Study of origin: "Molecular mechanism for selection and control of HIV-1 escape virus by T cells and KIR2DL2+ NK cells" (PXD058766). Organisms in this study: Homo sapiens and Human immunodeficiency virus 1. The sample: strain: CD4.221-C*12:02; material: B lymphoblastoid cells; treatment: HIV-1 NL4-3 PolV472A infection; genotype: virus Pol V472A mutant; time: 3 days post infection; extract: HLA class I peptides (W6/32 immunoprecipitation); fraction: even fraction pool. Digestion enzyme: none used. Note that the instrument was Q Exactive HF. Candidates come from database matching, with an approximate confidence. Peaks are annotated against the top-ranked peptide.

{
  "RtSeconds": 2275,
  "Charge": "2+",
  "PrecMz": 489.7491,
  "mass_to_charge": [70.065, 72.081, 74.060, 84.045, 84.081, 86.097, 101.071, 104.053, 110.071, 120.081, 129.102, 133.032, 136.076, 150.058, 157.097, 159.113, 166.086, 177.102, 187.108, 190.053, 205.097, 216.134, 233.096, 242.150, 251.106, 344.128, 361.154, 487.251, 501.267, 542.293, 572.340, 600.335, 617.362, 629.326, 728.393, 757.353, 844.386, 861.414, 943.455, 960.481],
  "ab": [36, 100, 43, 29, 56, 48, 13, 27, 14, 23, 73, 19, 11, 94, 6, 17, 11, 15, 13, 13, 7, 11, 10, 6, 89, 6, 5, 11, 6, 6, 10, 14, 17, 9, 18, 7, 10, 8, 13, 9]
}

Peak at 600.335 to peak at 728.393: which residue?
Gap of 128.058 observed, consistent with residue mass 128.059 for glutamine (Q).

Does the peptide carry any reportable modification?
No reportable modification.

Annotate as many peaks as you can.
150.058 = y1 | 251.106 = y2 | 187.108 = b2 | 487.251 = b5 | 600.335 = b6 | 728.393 = b7 | 233.096 = y2-H2O | 361.154 = y3-H2O | 861.414 = y8-H2O | 159.113 = a2 | 572.340 = a6 | 216.134 = int. SK | 242.150 = int. LQ | 72.081 = imm. V | 74.060 = imm. T | 84.045 = imm. Q-NH3 | 84.081 = imm. K-NH3 | 86.097 = imm. L/I | 101.071 = imm. Q | 104.053 = imm. M

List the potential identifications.
1. VSKGDLQTM (0.99)

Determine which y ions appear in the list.
y1 and y2.

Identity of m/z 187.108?
Assignment for m/z 187.108: b2, i.e. the first 2 residues (VS), charge 1+.